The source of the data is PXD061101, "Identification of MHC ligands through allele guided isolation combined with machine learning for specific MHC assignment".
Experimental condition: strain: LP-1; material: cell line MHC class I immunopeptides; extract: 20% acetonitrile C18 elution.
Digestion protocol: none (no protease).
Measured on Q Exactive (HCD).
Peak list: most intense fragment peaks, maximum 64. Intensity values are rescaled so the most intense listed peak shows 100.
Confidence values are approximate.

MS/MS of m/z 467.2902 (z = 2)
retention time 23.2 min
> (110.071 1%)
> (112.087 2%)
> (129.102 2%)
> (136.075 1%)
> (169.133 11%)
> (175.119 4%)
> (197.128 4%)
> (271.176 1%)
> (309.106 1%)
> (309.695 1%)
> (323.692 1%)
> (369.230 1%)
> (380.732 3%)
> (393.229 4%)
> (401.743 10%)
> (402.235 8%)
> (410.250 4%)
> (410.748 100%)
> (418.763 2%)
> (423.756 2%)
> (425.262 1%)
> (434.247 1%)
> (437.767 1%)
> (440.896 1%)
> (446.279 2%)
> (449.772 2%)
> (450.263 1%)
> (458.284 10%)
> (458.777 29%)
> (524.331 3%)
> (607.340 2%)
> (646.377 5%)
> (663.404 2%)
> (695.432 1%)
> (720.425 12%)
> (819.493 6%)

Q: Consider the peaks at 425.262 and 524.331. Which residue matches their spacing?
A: A gap of 99.069 fits valine (V), residue mass 99.068.

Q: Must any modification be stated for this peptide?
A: Modifications to report: none.

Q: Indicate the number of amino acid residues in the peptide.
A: 8 residues.

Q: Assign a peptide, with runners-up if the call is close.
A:
1) PVGRVHRL - 0.99

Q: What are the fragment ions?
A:
* 458.777 = p-NH3^2
* 720.425 = y6-NH3
* 169.133 = a2
* 401.743 = b7^2
* 458.284 = p-H2O^2
* 819.493 = y7-NH3
* 646.377 = b6
* 197.128 = b2
* 410.250 = b4
* 524.331 = y4
* 112.087 = immonium R-NH3
* 663.404 = y5-NH3
* 418.763 = y7^2
* 271.176 = y2-NH3
* 369.230 = y6^2
* 425.262 = y3
* 323.692 = b6^2
* 110.071 = immonium H

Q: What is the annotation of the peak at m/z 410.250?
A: m/z 410.250, ion b4, the first 4 residues (PVGR), charge 1+.

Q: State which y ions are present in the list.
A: y3, y4, y6 and y7.

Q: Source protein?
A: Histone H2A type 1-B/E (H2AC4, P04908), residues 27 to 34; number of other genes with the same peptide: 11.

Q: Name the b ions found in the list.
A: b2, b4, b6 and b7.